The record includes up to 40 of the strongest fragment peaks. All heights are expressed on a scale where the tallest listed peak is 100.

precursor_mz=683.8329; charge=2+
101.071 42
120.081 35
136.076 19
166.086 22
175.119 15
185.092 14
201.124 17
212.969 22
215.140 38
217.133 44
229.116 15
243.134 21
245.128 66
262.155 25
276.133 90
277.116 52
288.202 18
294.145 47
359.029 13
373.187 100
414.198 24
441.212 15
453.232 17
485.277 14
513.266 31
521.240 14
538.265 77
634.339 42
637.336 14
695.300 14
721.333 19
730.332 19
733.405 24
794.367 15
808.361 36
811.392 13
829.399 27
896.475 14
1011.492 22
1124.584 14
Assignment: TTNPSTGAVPFQF 99%
PTMs: none
Molecular formula: C62H91N15O20
Calculated monoisotopic mass: 1365.6565 Da
Error: -3.8 ppm
Cleavages seen: 6 of 12
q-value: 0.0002
Species: Bos taurus
Observed mass: 1365.651 Da
Peptide ends: one end was not made by the enzyme
Residues whose order the peaks leave open: T1-P4, S5-A8
Fragment matches:
101.071 42 imm Q
120.081 35 imm F
136.076 19 ?
166.086 22 y1
175.119 15 ?
185.092 14 b2-H2O
201.124 17 ?
212.969 22 ?
215.140 38 ?
217.133 44 ?
229.116 15 ?
243.134 21 ?
245.128 66 ?
262.155 25 ?
276.133 90 y2-H2O
277.116 52 y2-NH3
288.202 18 ?
294.145 47 y2
359.029 13 ?
373.187 100 int PFQ
414.198 24 b4
441.212 15 y3
453.232 17 ?
485.277 14 ?
513.266 31 int PSTGAV
521.240 14 y4-NH3
538.265 77 y4
634.339 42 ?
637.336 14 y5
695.300 14 ?
721.333 19 ?
730.332 19 b8
733.405 24 ?
794.367 15 ?
808.361 36 ?
811.392 13 b9-H2O
829.399 27 b9
896.475 14 ?
1011.492 22 ?
1124.584 14 ?

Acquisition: The material is from Bos taurus. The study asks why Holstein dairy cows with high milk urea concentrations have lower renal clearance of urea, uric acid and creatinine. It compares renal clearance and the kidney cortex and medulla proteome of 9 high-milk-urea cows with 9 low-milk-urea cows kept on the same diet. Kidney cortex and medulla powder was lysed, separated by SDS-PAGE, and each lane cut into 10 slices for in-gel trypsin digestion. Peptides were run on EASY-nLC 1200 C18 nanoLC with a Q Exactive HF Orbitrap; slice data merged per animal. Conditions of this sample: strain: German Holstein; material: kidney cortex and medulla; medium: total mixed ration, 15% crude protein. Digestion: trypsin. The data come from Q Exactive HF.